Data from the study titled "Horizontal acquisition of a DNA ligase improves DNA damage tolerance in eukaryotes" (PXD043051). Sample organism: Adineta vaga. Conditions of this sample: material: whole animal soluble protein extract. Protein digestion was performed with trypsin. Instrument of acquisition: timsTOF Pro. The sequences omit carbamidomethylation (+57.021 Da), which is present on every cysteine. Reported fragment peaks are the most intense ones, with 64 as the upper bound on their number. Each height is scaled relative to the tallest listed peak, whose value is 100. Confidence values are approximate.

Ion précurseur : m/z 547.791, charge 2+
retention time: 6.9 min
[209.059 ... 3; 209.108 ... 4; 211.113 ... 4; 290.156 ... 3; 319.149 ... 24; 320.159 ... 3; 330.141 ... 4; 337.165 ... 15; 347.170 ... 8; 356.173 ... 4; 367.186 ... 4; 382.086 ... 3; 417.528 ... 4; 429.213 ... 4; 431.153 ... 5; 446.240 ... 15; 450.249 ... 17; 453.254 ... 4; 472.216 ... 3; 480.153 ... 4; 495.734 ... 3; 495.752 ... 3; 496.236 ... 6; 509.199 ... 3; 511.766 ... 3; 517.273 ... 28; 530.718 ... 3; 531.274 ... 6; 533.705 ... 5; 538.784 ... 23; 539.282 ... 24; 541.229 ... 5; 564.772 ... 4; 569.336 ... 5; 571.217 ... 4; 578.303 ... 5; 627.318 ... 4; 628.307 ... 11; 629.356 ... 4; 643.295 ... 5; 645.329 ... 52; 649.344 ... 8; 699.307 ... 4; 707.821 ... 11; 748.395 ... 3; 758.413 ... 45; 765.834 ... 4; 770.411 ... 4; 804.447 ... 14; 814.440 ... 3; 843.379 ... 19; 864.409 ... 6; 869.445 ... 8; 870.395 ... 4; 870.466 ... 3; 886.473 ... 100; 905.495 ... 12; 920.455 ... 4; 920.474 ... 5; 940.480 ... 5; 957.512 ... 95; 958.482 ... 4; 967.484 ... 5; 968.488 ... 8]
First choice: HAQIQAVGDR (99%)
PTMs: none; Calculated monoisotopic mass: 1093.5629 Da; Share of listed intensity explained: 70%; Bonds covered: 8 of 9; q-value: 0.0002; Observed mass: 1093.567 Da; Order not fixed by the main ion series: G8-D9
Annotation: 319.149 b3-H2O; 330.141 y3-NH3; 337.165 b3; 347.170 y3; 429.213 y4-NH3; 446.240 y4; 450.249 b4; 517.273 y5; 538.784 prec-H2O++; 539.282 prec-NH3++; 578.303 b5; 627.318 y6-H2O; 628.307 y6-NH3; 645.329 y6; 649.344 b6; 758.413 y7; 869.445 y8-NH3; 886.473 y8; 920.455 b9; 940.480 y9-NH3; 957.512 y9